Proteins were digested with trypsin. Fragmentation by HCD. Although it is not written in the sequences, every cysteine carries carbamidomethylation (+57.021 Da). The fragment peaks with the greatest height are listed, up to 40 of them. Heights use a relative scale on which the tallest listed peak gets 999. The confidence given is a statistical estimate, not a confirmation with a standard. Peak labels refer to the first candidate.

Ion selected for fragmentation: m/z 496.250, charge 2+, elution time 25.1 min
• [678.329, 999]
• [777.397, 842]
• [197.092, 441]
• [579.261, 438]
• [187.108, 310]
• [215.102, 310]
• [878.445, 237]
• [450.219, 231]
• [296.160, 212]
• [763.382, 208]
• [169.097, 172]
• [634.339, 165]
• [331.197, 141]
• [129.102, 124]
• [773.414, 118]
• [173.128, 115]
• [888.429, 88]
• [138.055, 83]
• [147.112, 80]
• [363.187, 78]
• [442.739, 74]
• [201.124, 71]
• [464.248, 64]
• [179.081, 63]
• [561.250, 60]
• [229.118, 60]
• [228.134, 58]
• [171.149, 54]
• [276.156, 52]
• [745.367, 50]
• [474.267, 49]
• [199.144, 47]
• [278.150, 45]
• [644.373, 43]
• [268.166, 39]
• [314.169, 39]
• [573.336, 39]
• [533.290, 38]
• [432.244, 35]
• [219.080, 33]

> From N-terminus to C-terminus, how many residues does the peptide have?
Residues: 9.

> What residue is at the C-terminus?
Lysine, symbol K.

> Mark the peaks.
129.102 y1-H2O | 147.112 y1 | 171.149 int. VV-CO | 173.128 int. TV-CO | 187.108 a2 | 197.092 b2-H2O | 199.144 int. VV | 201.124 int. TV | 215.102 b2 | 229.118 int. VE | 276.156 y2 | 296.160 b3-H2O | 314.169 b3 | 363.187 y3 | 450.219 y4 | 561.250 y5-H2O | 579.261 y5 | 678.329 y6 | 777.397 y7 | 878.445 y8

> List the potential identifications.
- (ac)-ATVVESSEK: very strong

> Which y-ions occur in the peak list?
y1, y2, y3, y4, y5, y6, y7 and y8.

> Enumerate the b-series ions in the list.
b2 and b3.